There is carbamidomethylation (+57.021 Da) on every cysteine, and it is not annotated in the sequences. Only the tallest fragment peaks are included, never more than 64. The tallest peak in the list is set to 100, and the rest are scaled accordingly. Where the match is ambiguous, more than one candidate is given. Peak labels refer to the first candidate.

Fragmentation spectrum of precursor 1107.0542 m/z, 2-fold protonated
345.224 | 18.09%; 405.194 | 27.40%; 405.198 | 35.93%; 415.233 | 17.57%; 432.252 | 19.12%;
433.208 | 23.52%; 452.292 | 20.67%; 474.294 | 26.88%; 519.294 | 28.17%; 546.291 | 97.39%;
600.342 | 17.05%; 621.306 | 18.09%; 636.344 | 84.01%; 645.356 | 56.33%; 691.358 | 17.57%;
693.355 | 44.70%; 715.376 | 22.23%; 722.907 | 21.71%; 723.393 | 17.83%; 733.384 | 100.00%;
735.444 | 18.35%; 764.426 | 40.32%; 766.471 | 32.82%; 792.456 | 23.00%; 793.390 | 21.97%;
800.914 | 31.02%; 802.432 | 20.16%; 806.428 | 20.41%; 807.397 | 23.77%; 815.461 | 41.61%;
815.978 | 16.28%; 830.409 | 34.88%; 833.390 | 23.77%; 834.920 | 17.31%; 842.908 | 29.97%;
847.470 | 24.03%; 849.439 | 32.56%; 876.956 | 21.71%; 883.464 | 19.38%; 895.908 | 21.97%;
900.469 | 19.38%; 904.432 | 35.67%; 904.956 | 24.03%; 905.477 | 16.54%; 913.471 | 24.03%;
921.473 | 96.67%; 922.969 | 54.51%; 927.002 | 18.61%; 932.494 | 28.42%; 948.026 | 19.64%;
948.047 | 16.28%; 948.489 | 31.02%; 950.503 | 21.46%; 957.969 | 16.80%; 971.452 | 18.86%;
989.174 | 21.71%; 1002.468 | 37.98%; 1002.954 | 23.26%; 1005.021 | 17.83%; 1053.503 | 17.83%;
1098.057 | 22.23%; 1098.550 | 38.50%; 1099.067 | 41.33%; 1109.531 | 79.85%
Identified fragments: 345.22 y3+ +GLR; 636.34 y5+ +YQ; 1005.02 y19++; 433.21 b4+; 546.29 b5+ +L; 645.36 b6+ +V; 849.44 b8+ +FG; 1098.06 prec-H2O++; 1098.55 prec-NH3++
Top hit: GFDLLVFGQGAGGNMIYQGLR
Confidence: probable
Formula: C100H153N27O28S
Calculated monoisotopic mass: 2212.1099 Da
Intensity explained: 20%
Cleavages seen: 7 of 20
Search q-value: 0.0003
Observed mass: 2212.094 Da

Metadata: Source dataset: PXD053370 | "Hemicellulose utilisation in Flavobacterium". Sample species: Flavobacterium sp. F52. Sample conditions: strain: DSM2064 (UW101); material: whole cells; medium: minimal A medium with xyloglucan. Digestion was done with trypsin. Recorded on Orbitrap Fusion.